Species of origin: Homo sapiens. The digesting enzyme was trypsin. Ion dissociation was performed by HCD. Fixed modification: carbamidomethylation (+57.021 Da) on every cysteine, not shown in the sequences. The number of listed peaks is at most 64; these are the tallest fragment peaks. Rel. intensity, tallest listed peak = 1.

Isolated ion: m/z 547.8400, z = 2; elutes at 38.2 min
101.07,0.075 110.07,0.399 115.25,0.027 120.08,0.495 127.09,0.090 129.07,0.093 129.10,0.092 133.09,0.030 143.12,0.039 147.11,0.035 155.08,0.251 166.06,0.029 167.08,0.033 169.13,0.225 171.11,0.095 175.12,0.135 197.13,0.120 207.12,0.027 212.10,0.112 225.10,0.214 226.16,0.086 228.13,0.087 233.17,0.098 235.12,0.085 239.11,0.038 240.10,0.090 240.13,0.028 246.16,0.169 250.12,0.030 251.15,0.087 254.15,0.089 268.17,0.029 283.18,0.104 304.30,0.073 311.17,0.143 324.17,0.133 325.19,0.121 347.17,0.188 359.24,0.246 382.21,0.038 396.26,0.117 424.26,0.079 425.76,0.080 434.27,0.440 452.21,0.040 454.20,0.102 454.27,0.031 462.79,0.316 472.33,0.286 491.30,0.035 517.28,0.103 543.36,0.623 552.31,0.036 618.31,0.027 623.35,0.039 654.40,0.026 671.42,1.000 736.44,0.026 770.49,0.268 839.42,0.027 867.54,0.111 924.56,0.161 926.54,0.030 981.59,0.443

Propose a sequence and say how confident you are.
LGGPVQALIAR - high

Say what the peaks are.
y1 (175.12) | y2 (246.16) | y3 (359.24) | y4 (472.33) | y5 (543.36) | y6 (671.42) | y7 (770.49) | y8 (867.54) | y8(2+) (434.27) | y9 (924.56) | y9(2+) (462.79) | y10 (981.59) | y10(2+) (491.30) | b2 (171.11) | b3 (228.13) | b4 (325.19) | b5 (424.26) | b6 (552.31) | b7 (623.35) | b8 (736.44) | y6-NH3 (654.40) | y8-NH3(2+) (425.76) | y9-NH3(2+) (454.27) | a2 (143.12) | a5 (396.26) | int. GP-CO (127.09) | int. GP (155.08) | int. PV-CO (169.13) | int. PV (197.13) | int. GGP (212.10) | int. GPV (254.15) | int. GGPV (311.17) | int. GPVQ (382.21) | immonium Q (101.07)

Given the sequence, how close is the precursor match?
Using the theoretical m/z of 547.8377, one obtains an error of +4.3 ppm.

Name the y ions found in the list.
y1, y2, y3, y4, y5, y6, y7, y8, y9 and y10.

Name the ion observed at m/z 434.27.
At m/z 434.27 the ion is y8(2+), which denotes the last 8 residues (PVQALIAR), charge 2+.

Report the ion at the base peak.
At m/z 671.42 the ion is y6, which denotes the last 6 residues (QALIAR), charge 1+.